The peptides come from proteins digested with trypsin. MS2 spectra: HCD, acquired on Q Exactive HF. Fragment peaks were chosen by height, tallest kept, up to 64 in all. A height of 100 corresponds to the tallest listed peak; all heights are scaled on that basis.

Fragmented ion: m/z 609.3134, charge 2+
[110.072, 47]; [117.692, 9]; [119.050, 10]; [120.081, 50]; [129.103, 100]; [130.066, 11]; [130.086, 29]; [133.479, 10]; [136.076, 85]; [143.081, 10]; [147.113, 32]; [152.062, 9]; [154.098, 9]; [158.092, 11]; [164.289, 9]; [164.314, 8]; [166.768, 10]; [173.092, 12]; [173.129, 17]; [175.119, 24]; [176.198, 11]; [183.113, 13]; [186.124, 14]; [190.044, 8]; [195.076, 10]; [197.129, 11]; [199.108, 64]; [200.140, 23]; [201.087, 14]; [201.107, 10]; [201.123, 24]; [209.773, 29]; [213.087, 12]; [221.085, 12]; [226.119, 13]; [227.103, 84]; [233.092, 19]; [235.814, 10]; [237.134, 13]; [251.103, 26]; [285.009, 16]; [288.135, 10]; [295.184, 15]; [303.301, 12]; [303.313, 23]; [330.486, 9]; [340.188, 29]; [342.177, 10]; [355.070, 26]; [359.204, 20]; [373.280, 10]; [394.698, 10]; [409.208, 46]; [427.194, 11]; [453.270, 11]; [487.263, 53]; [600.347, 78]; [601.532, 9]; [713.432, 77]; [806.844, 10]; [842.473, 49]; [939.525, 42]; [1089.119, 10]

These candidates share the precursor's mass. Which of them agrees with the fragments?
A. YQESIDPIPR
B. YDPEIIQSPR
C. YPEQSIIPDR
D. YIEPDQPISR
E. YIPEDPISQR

Option: B; peptide: YDPEIIQSPR. How many b and y ions does each candidate match? 1 for A, 7 for B, 1 for C, 2 for D and 2 for E.

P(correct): 99%
Labelled peaks:
| m/z | ion |
|---|---|
| 136.076 | imm. Y |
| 158.092 | y1-NH3 |
| 175.119 | y1 |
| 251.103 | a2 |
| 340.188 | int(PEI) |
| 342.177 | y3-NH3 |
| 359.204 | y3 |
| 453.270 | int(PEII) |
| 487.263 | y4 |
| 600.347 | y5 |
| 713.432 | y6 |
| 842.473 | y7 |
| 939.525 | y8 |